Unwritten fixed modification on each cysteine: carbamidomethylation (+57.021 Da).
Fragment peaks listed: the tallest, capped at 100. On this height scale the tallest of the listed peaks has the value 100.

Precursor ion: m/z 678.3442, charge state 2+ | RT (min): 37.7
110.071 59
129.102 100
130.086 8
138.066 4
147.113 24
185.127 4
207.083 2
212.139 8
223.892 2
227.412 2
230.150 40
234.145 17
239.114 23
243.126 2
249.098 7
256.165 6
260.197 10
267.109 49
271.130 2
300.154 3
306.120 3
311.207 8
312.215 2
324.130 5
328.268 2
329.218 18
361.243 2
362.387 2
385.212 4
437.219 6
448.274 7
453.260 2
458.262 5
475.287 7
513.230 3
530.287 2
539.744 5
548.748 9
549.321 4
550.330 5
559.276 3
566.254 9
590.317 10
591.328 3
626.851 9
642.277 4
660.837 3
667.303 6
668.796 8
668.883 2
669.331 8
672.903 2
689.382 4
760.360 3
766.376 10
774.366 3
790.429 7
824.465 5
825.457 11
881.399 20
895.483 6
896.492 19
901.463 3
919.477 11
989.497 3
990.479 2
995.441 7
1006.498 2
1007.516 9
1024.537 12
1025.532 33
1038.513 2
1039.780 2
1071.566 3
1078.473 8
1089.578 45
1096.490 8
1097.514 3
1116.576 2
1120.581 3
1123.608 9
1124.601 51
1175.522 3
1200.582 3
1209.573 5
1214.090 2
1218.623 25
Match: HEGLETVDNTLK
Match probability: 0.99
PTMs: none | Backbone bonds with an ion: 11 of 11 | Protein match: BPI fold-containing family A member 2 (BPIFA2, Q96DR5) | Residues whose order the peaks leave open: none
Annotated peaks:
- 110.071: immonium H
- 129.102: y1-H2O
- 130.086: y1-NH3
- 147.113: y1
- 239.114: a2
- 249.098: b2-H2O
- 260.197: y2
- 267.109: b2
- 300.154: EGL internal
- 306.120: b3-H2O
- 324.130: b3
- 361.243: y3
- 437.219: b4
- 458.262: y4-NH3
- 475.287: y4
- 539.744: b10-H2O^2
- 548.748: b10^2
- 566.254: b5
- 590.317: y5
- 667.303: b6
- 669.331: precursor-H2O^2
- 689.382: y6
- 766.376: b7
- 790.429: y7
- 881.399: b8
- 901.463: y8-H2O
- 919.477: y8
- 995.441: b9
- 1071.566: y10-H2O
- 1078.473: b10-H2O
- 1089.578: y10
- 1096.490: b10
- 1209.573: b11
- 1218.623: y11
Probable second peptide in the scan: TKVEAFQTTISK, 2+, precursor 676.87. Ions: b2 230.150, y2 234.145, b3 329.218, y4 448.274, y5 549.321, y8 895.483, y9 1024.537

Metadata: The sample analysed here came from Homo sapiens. Note that fragmentation was by HCD.